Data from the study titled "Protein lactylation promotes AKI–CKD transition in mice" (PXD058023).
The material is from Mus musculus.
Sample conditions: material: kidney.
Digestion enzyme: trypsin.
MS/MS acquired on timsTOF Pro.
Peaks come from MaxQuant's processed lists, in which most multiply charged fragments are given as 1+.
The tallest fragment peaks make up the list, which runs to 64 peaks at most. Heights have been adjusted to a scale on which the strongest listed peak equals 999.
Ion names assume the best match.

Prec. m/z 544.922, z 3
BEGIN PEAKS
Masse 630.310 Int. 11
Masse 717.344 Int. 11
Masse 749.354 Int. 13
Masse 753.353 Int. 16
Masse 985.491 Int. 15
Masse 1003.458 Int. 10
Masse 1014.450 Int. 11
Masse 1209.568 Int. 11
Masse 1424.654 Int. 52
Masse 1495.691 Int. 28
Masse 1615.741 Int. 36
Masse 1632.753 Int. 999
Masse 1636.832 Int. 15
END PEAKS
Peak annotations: [(630.310, "y6"), (717.344, "y7"), (1209.568, "y10"), (1424.654, "y12"), (1495.691, "y13"), (753.353, "b6"), (1003.458, "b8"), (1632.753, "parent")]
Peptide matches:
* HASQK(hib)DYSHGFGGR, 0.40
* none of these, 0.60
Neutral mass: 1631.744 Da